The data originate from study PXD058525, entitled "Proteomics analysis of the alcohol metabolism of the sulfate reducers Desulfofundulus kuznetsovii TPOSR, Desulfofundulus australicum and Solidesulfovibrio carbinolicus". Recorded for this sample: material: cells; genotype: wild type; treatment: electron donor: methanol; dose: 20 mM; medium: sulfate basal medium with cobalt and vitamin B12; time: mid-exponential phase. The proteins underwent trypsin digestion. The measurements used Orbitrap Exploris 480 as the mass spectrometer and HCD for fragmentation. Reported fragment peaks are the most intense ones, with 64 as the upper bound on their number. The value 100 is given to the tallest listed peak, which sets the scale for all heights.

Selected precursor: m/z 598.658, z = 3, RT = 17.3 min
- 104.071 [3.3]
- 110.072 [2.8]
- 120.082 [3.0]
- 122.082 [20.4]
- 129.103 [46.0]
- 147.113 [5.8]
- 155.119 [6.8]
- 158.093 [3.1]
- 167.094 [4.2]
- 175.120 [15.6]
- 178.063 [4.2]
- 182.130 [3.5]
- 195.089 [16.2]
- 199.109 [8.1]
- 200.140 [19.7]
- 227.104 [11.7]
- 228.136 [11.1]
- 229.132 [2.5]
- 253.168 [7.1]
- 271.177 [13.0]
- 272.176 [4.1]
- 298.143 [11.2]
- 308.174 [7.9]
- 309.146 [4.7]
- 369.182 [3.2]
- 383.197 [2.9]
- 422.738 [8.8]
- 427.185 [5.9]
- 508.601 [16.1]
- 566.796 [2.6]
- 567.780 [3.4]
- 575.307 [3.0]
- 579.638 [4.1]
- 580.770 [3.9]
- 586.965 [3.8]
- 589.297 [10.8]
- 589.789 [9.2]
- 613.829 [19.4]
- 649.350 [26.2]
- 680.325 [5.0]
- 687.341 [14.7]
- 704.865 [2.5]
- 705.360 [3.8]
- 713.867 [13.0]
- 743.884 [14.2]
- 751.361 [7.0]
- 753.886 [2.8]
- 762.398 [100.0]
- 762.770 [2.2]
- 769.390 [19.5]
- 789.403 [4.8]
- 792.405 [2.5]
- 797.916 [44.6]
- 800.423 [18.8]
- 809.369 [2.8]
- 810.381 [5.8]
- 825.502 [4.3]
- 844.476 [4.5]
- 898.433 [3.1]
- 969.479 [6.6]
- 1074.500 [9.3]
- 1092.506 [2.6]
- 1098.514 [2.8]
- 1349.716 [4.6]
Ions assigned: 175.120 -> y1 +R, 844.476 -> y7, 422.738 -> y7^2, 613.829 -> y11^2, 649.350 -> y12^2 +A, 713.867 -> y13^2 +E, 762.398 -> y14^2 +P, 508.601 -> y14^3, 797.916 -> y15^2 +A, 200.140 -> b2 +AK, 271.177 -> b3 +A, 158.093 -> y1-17, 704.865 -> y13-18^2, 705.360 -> y13-17^2, 753.886 -> y14-17^2, 789.403 -> y15-17^2, 182.130 -> b2-18, 253.168 -> b3-18, 199.109 -> internal-PE-28, 227.104 -> internal-PE, 298.143 -> internal-APE, 369.182 -> internal-APEA, 383.197 -> internal-PVAD
Ranked matches:
1) AKAPEAPVADVVAERDR - 90%
Chemical formula: C76H128N24O26
Bond coverage: 7 of 16
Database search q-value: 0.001
Source protein: histidine kinase (C3Y92_04485, A0A4P6HHP8)
Location: 6-22
Neutral mass: 1792.952 Da